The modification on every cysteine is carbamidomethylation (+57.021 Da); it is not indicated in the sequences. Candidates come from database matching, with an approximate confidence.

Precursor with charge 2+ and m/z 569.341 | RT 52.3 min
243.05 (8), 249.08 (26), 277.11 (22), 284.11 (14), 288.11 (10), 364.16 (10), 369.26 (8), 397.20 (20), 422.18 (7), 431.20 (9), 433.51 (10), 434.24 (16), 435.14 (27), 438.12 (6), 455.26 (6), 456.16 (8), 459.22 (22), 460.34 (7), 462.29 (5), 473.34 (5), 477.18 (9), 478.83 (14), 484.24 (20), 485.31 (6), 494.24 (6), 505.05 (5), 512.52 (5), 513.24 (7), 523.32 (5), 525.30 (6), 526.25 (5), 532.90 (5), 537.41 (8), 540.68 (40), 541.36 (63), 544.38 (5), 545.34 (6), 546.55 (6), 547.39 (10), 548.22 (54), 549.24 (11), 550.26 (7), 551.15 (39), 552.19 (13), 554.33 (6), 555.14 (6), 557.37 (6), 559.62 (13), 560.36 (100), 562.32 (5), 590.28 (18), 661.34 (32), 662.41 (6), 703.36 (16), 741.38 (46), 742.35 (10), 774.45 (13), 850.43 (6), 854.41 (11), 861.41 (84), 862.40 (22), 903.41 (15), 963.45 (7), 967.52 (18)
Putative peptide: YLSLLLM(ox)LR
Conf.: 0.99
Modified residues: oxidation on M7
Formula: C53H92N12O13S
Cleavages seen: 7 of 8
Specificity: one end was not made by the enzyme
Order taken from the database: Y1-L2
Labelled peaks: precursor-H2O^2 (560.36) | y7 (861.41) | y4 (548.22) | y5 (661.34) | y3 (435.14) | a2 (249.08) | b2 (277.11) | b4-H2O (459.22) | y7 iso1 (862.40) | b5 (590.28) | b6 (703.36) | y6 (774.45) | y4 iso1 (549.24) | y2 (288.11) | b3 (364.16) | b4 (477.18) | y7^2 (431.20) | b4-H2O iso1 (460.34) | b8 (963.45) | y5 iso1 (662.41) | b7 (850.43) | a5 (562.32)

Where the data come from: Conditions of this sample: run type: standard; material: synthetic tryptic peptide pool. Fragmentation: CID; instrument: Orbitrap Fusion ETD. Fragment m/z values are accurate only to about 0.5. Origin: chemical peptide synthesis.